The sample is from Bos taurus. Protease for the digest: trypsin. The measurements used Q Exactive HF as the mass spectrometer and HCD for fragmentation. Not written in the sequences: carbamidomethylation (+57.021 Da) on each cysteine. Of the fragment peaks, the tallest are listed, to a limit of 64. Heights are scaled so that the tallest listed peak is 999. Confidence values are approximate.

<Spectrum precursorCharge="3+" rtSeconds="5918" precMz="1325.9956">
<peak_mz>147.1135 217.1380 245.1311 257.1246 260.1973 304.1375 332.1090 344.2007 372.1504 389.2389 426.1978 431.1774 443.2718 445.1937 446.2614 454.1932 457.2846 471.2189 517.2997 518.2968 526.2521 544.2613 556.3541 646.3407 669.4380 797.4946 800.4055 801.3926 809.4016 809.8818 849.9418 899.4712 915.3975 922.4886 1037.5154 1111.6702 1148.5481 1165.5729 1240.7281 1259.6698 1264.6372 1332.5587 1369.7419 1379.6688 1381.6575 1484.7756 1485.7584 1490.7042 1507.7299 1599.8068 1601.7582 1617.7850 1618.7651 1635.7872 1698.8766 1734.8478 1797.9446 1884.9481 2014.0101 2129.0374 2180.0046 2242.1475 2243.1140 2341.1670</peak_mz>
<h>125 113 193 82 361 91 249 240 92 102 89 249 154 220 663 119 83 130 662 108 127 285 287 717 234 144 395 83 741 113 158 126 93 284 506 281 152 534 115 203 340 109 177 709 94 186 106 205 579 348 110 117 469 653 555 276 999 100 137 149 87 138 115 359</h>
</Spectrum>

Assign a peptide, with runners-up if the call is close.
MLVVLLQGTREEDDVVSEDLVQQDVQDLYEAGELK - 0.99

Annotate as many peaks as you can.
{"147.11": "y1", "217.14": "a2", "245.13": "b2", "257.12": "internal-QQ", "260.20": "y2", "332.11": "internal-SED", "344.20": "b3", "372.15": "internal-QQD", "389.24": "y3", "431.18": "internal-VSED", "443.27": "b4", "445.19": "internal-SEDL", "446.26": "y4", "471.22": "internal-VQQD", "517.30": "y5", "556.35": "b5", "646.34": "y6", "669.44": "b6", "797.49": "b7", "800.41": "b14(2+)", "809.40": "y7", "809.88": "y14-17(2+)", "849.94": "b15(2+)", "899.47": "b16(2+)", "922.49": "y8", "1037.52": "y9", "1111.67": "b10", "1148.55": "y10-17", "1165.57": "y10", "1264.64": "y11", "1369.74": "b12", "1379.67": "y12", "1484.78": "b13", "1490.70": "y13-17", "1507.73": "y13", "1599.81": "b14", "1617.79": "y14-18", "1618.77": "y14-17", "1635.79": "y14", "1698.88": "b15", "1734.85": "y15", "1797.94": "b16", "2014.01": "b18", "2129.04": "b19", "2242.15": "b20"}

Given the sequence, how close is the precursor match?
The calculated m/z equals 1325.9963; accordingly, the error equals -0.5 ppm.

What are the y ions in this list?
y1, y2, y3, y4, y5, y6, y7, y8, y9, y10, y11, y12, y13, y14 and y15.